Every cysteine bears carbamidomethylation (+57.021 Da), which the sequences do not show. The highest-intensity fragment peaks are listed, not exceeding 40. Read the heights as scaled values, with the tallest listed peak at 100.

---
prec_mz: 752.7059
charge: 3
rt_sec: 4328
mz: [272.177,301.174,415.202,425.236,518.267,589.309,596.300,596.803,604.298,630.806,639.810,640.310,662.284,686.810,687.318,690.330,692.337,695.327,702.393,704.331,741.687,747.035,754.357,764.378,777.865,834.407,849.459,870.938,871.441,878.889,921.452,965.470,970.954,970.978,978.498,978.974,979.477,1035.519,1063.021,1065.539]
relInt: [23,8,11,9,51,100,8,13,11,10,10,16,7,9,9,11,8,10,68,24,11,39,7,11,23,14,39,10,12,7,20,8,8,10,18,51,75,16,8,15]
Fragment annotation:
  518.267 y4
  589.309 y5
  702.393 y6
  849.459 y7
  425.236 y7^2+
  978.498 y8
  1065.539 y9
  870.938 y15^2+
  921.452 y16^2+
  978.974 y17^2+
  1035.519 y18^2+
  415.202 b3
  596.300 b10^2+
  639.810 b11^2+
  704.331 b12^2+
  777.865 b13^2+
  834.407 b14^2+
  630.806 b11-H2O^2+
  695.327 b12-H2O^2+
  272.177 a2
  747.035 precursor-NH3^3+
  871.441 y15^2+ isotope
  979.477 y17^2+ isotope
Sequence: WLDTPLHQEASEFLAT[Formyl]QNK, probability 85%; else other, probability 15%
Modifications: formylation on T16 | Elemental formula: C101H150N26O33 | Calculated mass: 2255.0859 Da | Precursor mass error: +4.4 ppm | Bond coverage: 10 of 18 | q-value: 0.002 | Measured neutral mass: 2255.096 Da

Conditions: In terms of species, the sample is from Adineta vaga. Recorded for this sample: material: whole animal soluble protein extract. The proteins were cleaved with trypsin. MS used: timsTOF Pro.